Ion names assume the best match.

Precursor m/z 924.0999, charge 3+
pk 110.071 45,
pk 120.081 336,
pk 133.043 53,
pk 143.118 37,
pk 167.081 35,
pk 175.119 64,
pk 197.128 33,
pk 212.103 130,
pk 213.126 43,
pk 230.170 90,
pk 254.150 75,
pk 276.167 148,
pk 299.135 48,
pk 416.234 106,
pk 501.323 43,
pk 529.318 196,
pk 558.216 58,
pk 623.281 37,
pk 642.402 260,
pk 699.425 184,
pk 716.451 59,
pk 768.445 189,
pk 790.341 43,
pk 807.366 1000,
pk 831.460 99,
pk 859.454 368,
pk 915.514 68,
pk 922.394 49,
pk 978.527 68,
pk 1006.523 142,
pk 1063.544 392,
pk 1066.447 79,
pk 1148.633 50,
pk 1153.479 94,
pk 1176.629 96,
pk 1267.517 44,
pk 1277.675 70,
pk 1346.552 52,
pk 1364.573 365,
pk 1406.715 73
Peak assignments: y1 = 175.119; y2 = 276.167; y5 = 623.281; y7 = 807.366; y8 = 922.394; y10 = 1066.447; y11 = 1153.479; y12 = 1267.517; y13 = 1364.573; b2 = 416.234; b3 = 529.318; b4 = 642.402; b5 = 699.425; b6 = 859.454; b7 = 1006.523; b8 = 1063.544; b9 = 1176.629; b10 = 1277.675; b11 = 1406.715; y7-NH3 = 790.341; y13-H2O = 1346.552; a3 = 501.323; a6 = 831.460; a7 = 978.527; a9 = 1148.633; internal PN = 212.103; internal PNS = 299.135; internal PNSGSD = 558.216; immonium F = 120.081; immonium C(cam) = 133.043; whole tag = 230.170
Best candidate: [TMT6plex]-GELLGC[Carbamidomethyl]FGLTEPNSGSDPSSMETR 0.99
PTMs: a TMT 6/10/11-plex tag on the N-terminus and carbamidomethylation on C6
Explained intensity: 89%
Bonds covered: 18 of 23
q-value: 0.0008
Protein: Glutaryl-CoA dehydrogenase, mitochondrial (GCDH, Q92947)
Location: 171-194
Organism: Homo sapiens
Residues the ladder does not order: G1-E2, G15-S16, P18-S19, S20-E22

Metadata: The sample analysed here came from Homo sapiens. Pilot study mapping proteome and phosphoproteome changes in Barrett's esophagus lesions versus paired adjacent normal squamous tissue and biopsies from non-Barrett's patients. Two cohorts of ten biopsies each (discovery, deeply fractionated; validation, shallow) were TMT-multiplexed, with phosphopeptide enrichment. Sample details: material: esophageal biopsy; multiplexed: Barrett's esophagus, paired adjacent normal and non-Barrett's control biopsies. Cleaved with trypsin. Measurements were performed with Q Exactive HF-X as the instrument. Fragment m/z values are singly charged equivalents where a charge could be assigned, and as recorded otherwise.